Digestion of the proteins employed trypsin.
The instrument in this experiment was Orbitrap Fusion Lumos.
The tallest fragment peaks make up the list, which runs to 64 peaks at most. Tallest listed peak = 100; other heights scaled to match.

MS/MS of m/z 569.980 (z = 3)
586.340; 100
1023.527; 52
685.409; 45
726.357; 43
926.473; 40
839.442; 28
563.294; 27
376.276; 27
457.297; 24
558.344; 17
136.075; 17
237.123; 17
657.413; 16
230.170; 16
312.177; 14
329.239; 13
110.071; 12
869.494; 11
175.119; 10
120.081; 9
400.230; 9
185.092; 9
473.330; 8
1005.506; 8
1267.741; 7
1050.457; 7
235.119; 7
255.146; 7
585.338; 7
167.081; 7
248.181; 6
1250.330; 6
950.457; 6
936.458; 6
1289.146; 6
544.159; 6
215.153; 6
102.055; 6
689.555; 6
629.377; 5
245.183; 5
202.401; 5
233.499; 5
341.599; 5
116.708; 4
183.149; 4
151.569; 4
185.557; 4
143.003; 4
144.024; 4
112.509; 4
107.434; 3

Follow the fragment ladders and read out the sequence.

The precursor at m/z 569.980 with charge 3+ has a neutral mass of 1706.918 Da.

Stepping through the y ions from the C-terminus, beginning from water plus a proton (19.018):
y1 175.119: +156.101 = R
y3 400.230: +225.111 = maybe P + Q; order not shown
y4 563.294: +163.064 = Y
y5 726.357: +163.063 = Y
y6 839.442: +113.085 = L/I
y7 926.473: +87.031 = S
y8 1023.527: +97.054 = P
Last y -> MH+ (whole peptide): 684.40 = unidentified residues

With a proton (1.007) as the starting point, the b ladder from the N-terminus reads:
b1 329.239: +328.232 = V with the terminal +229.16
b2 457.297: +128.058 = Q
b3 586.340: +129.043 = E
b4 685.409: +99.069 = V
b6 869.494: +184.085 = maybe P + S; order not shown

Putting the steps together: [+229.1629]-VQEVPSLYY[gap 225.111]R. This is not a full sequence. L stands for leucine or isoleucine, which have the same mass.

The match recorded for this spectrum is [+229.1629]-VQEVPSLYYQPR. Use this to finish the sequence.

Gap 225.111 -> QP (225.111)
Peptide mass: 1706.919 Da (calculated).

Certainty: very high, 99%
Peak assignments: 175.119 [y1], 400.230 [y3], 563.294 [y4], 726.357 [y5], 839.442 [y6], 926.473 [y7], 1023.527 [y8], 329.239 [b1], 457.297 [b2], 586.340 [b3], 685.409 [b4], 869.494 [b6], 255.146 [y2-NH3], 1005.506 [y8-H2O], 558.344 [a3], 657.413 [a4], 167.081 [internal-PS-H2O], 185.092 [internal-PS], 102.055 [E immonium], 136.075 [Y immonium], 230.170 [tag ion]